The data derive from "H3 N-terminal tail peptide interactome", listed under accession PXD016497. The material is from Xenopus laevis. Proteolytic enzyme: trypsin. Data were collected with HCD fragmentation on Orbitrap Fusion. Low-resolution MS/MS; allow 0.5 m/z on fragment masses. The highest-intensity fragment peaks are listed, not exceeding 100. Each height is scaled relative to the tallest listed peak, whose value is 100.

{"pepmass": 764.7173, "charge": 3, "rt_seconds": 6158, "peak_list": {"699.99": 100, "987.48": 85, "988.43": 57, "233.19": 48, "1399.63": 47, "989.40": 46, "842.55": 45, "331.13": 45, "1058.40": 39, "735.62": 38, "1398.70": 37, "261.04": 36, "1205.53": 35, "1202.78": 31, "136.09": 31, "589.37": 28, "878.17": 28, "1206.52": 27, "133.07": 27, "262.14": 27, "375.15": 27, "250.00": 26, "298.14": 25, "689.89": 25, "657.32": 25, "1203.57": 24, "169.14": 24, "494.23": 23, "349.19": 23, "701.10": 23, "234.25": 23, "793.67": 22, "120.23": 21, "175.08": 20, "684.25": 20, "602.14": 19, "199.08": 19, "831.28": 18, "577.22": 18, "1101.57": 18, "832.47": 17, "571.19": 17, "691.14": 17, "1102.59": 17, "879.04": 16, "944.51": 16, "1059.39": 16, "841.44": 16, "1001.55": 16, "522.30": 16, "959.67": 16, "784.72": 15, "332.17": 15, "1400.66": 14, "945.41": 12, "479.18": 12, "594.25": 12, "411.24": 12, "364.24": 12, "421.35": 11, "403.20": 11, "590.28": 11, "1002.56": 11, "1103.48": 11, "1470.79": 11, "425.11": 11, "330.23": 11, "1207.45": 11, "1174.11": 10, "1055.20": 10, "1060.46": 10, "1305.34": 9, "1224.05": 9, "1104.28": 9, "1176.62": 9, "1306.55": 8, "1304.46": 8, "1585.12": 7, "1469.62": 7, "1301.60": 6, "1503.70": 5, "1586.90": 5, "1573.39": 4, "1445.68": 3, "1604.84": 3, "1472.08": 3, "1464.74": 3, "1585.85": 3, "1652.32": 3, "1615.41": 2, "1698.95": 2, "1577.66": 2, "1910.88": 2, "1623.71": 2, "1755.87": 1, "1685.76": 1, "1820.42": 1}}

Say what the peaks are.
175.08 = y1 +R | 403.20 = y3 +VE | 589.37 = y4 +W | 841.44 = y6 +HD | 421.35 = y6²⁺ | 1101.57 = y8 +LF | 1202.78 = y9 +T | 602.14 = y9²⁺ | 1301.60 = y10 +V | 1398.70 = y11 +P | 699.99 = y11²⁺ | 1469.62 = y12 +A | 735.62 = y12²⁺ | 842.55 = y14²⁺ +VD | 878.17 = y15²⁺ +A | 959.67 = y16²⁺ +Y | 261.04 = b2 +LF | 375.15 = b3 +N | 1304.46 = b12 | 571.19 = y4-H2O | 1685.76 = b15-H2O | 233.19 = a2 | 120.23 = imm. F | 136.09 = imm. Y | 590.28 = y4 13C

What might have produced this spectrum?
* LFNYAVDAPVTLFHDWVER - 99%

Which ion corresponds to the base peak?
Ion y11²⁺ is the peak at m/z 699.99: the last 11 residues (PVTLFHDWVER), charge 2+.

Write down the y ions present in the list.
y1, y3, y4, y6, y8, y9, y10, y11, y12, y14, y15 and y16.